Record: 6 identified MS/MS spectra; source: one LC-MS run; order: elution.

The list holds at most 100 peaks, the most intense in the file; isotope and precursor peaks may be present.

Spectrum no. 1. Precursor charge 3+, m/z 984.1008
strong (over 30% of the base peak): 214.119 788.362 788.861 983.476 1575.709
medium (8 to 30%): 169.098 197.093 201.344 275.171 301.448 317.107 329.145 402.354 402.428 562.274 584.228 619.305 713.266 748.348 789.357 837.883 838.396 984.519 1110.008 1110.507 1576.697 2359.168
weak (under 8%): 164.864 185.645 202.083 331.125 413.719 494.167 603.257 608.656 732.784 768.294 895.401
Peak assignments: 788.362: y14^2; 788.861: y14^2+i; 1575.709: y14; 214.119: b2; 789.357: y14^2+2i; 619.305: y6; 1110.008: y20^2; 837.883: y15^2; 329.145: int. NVD; 748.348: y7; 713.266: b7-NH3; 584.228: b6-NH3; 1110.507: y20^2+i; 197.093: b2-NH3; 562.274: y5; 317.107: int. NSD; 275.171: y2; 331.125: int. SEN; 895.401: y16^2; 202.083: int. NS
Possible sequences:
1. VNSDNAESENVDVPQEDETKEGTGEQK at M+2 85%

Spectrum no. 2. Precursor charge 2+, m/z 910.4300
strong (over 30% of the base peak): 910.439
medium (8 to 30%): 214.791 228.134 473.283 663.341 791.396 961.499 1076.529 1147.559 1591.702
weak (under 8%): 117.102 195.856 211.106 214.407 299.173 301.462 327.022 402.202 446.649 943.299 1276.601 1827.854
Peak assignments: 228.134: b2; 961.499: y9; 1076.529: y10; 1147.559: y11; 663.341: y6; 1591.702: y15; 791.396: y7; 1276.601: y12; 299.173: b3; 211.106: b2-NH3
Possible sequences:
1. VQAEDEADGLQTTQASR at M+1 99%

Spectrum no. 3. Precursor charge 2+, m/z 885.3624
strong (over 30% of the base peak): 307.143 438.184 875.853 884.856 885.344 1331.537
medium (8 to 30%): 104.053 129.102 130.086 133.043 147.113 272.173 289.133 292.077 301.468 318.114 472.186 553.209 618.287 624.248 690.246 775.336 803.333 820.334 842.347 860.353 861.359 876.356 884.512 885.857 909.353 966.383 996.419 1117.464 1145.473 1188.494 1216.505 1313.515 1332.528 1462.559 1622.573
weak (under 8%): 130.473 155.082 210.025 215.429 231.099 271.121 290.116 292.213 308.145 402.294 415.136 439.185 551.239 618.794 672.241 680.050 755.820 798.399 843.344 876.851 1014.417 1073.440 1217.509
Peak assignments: 884.856: p^2; 1331.537: b12; 307.143: y2; 438.184: y3; 875.853: p-H2O^2; 876.356: p-H2O^2+i; 147.113: y1; 133.043: immonium C(cam); 553.209: y4; 860.353: b7; 129.102: y1-H2O; 289.133: y2-H2O; 690.246: b5; 1462.559: b13; 624.248: y5; 130.086: y1-NH3; 1313.515: b12-H2O; 472.186: int. PGMAD; 618.287: y11^2; 996.419: b9-H2O; 292.077: int. MC(+57.02); 803.333: b6; 966.383: y9; 104.053: immonium M; 1145.473: b10; 820.334: y14^2; 909.353: y8; 1216.505: b11; 842.347: b7-H2O; 861.359: b7+i; 775.336: a6; 318.114: int. MAD; 290.116: y2-NH3; 1014.417: b9; 1217.509: b11+i; 231.099: a2; 843.344: b7-H2O+i; 308.145: y2+i; 876.851: p-H2O^2+2i; 618.794: y11^2+i; 439.185: y3+i; 672.241: b5-H2O; 755.820: y13^2; 155.082: int. GP
Possible sequences:
1. EEC(+57.02)DRLGPGMADMC(+57.02)K at M+1 99%

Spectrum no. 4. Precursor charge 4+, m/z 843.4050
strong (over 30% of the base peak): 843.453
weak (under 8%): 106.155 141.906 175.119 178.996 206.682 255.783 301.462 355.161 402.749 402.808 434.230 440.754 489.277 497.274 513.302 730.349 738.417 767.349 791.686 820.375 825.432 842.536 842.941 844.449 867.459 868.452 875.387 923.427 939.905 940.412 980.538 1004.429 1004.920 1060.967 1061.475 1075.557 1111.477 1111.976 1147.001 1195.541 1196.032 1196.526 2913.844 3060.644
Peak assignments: 1195.541: y21^2; 1196.032: y21^2+i; 1004.429: y17^2; 980.538: b9; 489.277: y4; 175.119: y1; 867.459: b8; 940.412: y16^2+i; 1061.475: y18^2+i; 1060.967: y18^2; 820.375: y7; 1111.477: y19^2; 875.387: y15^2; 1111.976: y19^2+i; 1147.001: y20^2; 1196.526: y21^2+2i; 939.905: y16^2; 513.302: b5; 355.161: int. PQE; 767.349: y13^2; 738.417: b7; 434.230: b8^2
Possible sequences:
1. KPSSLPQELPATIEETDANRQEDESDGEKR at M+1 90%

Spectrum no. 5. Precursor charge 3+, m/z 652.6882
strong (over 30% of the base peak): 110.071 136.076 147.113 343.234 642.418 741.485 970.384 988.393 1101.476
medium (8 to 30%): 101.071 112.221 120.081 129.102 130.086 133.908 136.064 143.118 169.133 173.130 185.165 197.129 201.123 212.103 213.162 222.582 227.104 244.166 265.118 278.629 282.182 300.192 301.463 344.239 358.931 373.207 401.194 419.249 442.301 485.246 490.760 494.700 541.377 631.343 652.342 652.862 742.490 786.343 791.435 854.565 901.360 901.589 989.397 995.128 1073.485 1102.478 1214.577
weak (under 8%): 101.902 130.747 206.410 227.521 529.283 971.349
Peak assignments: 343.234: y3; 1101.476: b10; 988.393: b9; 642.418: y6; 970.384: b9-H2O; 147.113: y1; 741.485: y7; 901.360: b8; 129.102: y1-H2O; 201.123: int. SL; 1102.478: b10+i; 989.397: b9+i; 1073.485: a10; 282.182: int. VTV-H2O; 130.086: y1-NH3; 169.133: int. VP-CO; 197.129: int. VP; 742.490: y7+i; 344.239: y3+i; 1214.577: b11; 854.565: y8; 786.343: b7; 173.130: int. SL-CO; 485.246: b4; 494.700: b9^2; 541.377: y5; 101.071: immonium Q; 442.301: y4; 300.192: int. VTV
Possible sequences:
1. RAEQEGDDSLLVTVVPVK at M+1 99%

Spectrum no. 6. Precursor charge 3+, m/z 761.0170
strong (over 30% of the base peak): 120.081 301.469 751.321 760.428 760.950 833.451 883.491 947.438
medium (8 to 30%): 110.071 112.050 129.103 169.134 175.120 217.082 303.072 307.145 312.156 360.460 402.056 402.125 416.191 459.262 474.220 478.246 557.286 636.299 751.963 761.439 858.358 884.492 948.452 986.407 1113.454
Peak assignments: 947.438: y8; 120.081: immonium F; 751.321: y6; 110.071: immonium H; 858.358: b7; 986.407: b8; 312.156: int. PVD; 175.120: y1; 636.299: y5; 217.082: b2; 474.220: y8^2
Possible sequences:
1. DTFHLDEQFTVPVDMMQAR at M+1 90%

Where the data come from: The sample was sourced from Sus scrofa domesticus. Protein cleavage by trypsin. Data were collected with HCD fragmentation on Q Exactive HF.